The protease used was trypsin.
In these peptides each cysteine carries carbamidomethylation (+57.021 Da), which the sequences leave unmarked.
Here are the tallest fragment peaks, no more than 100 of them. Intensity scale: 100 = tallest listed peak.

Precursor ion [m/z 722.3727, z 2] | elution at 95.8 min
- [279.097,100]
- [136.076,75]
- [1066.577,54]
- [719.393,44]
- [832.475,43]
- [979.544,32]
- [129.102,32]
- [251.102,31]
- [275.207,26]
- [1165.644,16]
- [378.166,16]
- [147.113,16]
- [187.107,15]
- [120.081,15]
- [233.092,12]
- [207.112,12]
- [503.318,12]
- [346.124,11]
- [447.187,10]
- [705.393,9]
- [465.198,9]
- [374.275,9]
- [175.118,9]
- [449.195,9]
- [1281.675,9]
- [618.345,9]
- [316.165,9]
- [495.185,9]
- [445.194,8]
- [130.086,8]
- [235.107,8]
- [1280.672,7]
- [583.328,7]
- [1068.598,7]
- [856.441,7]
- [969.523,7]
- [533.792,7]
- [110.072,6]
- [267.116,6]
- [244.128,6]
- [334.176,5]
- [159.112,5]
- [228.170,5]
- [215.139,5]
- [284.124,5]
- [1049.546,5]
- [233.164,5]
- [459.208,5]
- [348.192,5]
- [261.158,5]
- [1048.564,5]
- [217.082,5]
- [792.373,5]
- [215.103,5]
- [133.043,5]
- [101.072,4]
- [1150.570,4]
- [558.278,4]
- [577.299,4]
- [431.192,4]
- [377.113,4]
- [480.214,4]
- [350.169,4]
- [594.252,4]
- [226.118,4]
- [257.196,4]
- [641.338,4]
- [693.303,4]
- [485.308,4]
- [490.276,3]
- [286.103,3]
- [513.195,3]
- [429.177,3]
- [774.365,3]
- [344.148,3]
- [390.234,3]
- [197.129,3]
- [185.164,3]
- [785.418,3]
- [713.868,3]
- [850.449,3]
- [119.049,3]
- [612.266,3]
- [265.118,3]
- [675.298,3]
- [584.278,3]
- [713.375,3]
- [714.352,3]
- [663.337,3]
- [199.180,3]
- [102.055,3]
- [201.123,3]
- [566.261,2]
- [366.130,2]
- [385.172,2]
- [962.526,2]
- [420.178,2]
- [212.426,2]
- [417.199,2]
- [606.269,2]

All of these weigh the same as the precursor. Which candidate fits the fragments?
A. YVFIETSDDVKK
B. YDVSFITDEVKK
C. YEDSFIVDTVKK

Answer: B
Looking at matched b and y ions, we get 4 for A, 18 for B and 4 for C.

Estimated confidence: 0.99
Marked peaks: 102.055 imm. E, 120.081 imm. F, 129.102 y1-18, 130.086 y1-17, 136.076 imm. Y, 147.113 y1, 159.112 int(VS-28), 187.107 int(VS), 197.129 int(IT-18), 207.112 int(SF-28), 215.103 int(DV), 215.139 int(IT), 217.082 int(TD), 228.170 int(VK), 233.164 int(FI-28), 235.107 int(SF), 251.102 a2, 257.196 y2-18, 261.158 int(FI), 275.207 y2, 279.097 b2, 316.165 int(VSF-18), 334.176 int(VSF), 346.124 int(TDE), 348.192 int(SFI), 350.169 a3, 374.275 y3, 378.166 b3, 445.194 int(TDEV), 447.187 b4-18, 459.208 int(ITDE), 465.198 b4, 485.308 y4-18, 490.276 y8^2, 503.318 y4, 533.792 y9^2, 583.328 y10^2, 594.252 b5-18, 612.266 b5, 618.345 y5, 719.393 y6, 832.475 y7, 962.526 y8-17, 979.544 y8, 1048.564 y9-18, 1049.546 y9-17, 1066.577 y9, 1165.644 y10, 1280.672 y11, 1281.675 y11 13C